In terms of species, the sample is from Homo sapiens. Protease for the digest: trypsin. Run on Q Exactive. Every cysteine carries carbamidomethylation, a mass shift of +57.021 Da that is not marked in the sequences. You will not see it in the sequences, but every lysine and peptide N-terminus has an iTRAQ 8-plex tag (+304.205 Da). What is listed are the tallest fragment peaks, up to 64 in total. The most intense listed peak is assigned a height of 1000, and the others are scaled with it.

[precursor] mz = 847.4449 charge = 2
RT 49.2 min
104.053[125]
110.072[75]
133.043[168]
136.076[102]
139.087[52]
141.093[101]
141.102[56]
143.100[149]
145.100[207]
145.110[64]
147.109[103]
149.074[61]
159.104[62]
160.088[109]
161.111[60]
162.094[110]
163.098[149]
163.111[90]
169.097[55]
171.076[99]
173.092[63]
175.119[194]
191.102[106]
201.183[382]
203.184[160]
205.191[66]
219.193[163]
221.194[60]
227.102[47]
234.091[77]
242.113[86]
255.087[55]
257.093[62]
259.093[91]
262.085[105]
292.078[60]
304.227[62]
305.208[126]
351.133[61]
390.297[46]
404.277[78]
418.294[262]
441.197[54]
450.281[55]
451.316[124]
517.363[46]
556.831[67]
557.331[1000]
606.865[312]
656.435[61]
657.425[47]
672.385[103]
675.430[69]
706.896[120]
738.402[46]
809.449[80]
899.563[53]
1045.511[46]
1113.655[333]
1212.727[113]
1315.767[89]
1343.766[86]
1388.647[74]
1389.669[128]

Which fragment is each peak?
imm M at 104.053; imm C(cam) at 133.043; y2-18 at 173.092; y2 at 191.102; y3 at 351.133; a1 at 390.297; b1 at 418.294; int. PEVD at 441.197; b2 at 517.363; b7^2+ at 557.331; b8^2+ at 606.865; b3-17 at 656.435; b9^2+ at 672.385; b5 at 899.563; b7 at 1113.655; b8 at 1212.727; a9 at 1315.767; b9 at 1343.766

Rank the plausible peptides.
LVRPEVDVMCTA
Chance of being right: 99%